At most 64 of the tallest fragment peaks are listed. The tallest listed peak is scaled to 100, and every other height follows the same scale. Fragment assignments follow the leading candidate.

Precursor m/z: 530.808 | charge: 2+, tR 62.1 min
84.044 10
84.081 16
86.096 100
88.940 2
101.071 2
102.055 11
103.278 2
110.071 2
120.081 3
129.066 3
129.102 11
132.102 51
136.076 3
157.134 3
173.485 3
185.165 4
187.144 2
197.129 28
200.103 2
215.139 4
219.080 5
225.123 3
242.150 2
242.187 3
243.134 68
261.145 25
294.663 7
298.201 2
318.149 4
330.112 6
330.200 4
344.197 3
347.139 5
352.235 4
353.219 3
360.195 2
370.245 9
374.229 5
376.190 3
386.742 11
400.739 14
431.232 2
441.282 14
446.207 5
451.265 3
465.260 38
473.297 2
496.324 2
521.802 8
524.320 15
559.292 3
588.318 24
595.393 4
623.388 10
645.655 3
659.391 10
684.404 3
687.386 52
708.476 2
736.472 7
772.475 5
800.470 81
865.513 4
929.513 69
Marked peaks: 86.096 -> immonium L/I | 800.470 -> b7 | 929.513 -> b8 | 243.134 -> y2-18 | 687.386 -> b6 | 132.102 -> y1 | 465.260 -> b8^2+ | 261.145 -> y2 | 588.318 -> b5 | 84.081 -> immonium K-17 | 524.320 -> b5-64 | 400.739 -> b7^2+ | 441.282 -> b4 | 102.055 -> immonium E | 623.388 -> b6-64 | 659.391 -> a6 | 84.044 -> immonium E-18 | 370.245 -> b3 | 521.802 -> prec-18^2+ | 736.472 -> b7-64 | 294.663 -> b5^2+ | 347.139 -> internal QAM(+15.99) | 374.229 -> y3 | 772.475 -> a7 | 219.080 -> internal AM(+15.99) | 446.207 -> internal QAM(+15.99)V | 865.513 -> b8-64 | 318.149 -> internal AM(+15.99)V | 352.235 -> b3-18 | 344.197 -> b6^2+ | 242.187 -> b2 | 353.219 -> b3-17 | 101.071 -> immonium Q | 473.297 -> y4 | 431.232 -> internal AM(+15.99)VI | 242.150 -> internal LQ | 200.103 -> internal QA | 360.195 -> internal M(+15.99)VI
Call: KLQAM(+15.99)VIEI, 99%
Mods: oxidation on M5
Cleavages seen: 7 of 8
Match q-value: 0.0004
Source protein: Cyclic AMP-responsive element-binding protein 3 (CREB3, O43889)
Protein positions: 212-220
Observed mass: 1059.601 Da

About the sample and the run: Sample organism: Homo sapiens. Experimental condition: run type: fraction series; strain: SK-N-MC expressing HLA-A*02:01; material: cells; health: Ewing sarcoma; treatment: interferon gamma; dose: 100 IU/mL; time: 24 h; extract: HLA class I peptides (bb7.2 immunoprecipitation); fraction: 8. Sample preparation did not include digestion with a protease. MS2 spectra: HCD, acquired on Orbitrap Fusion.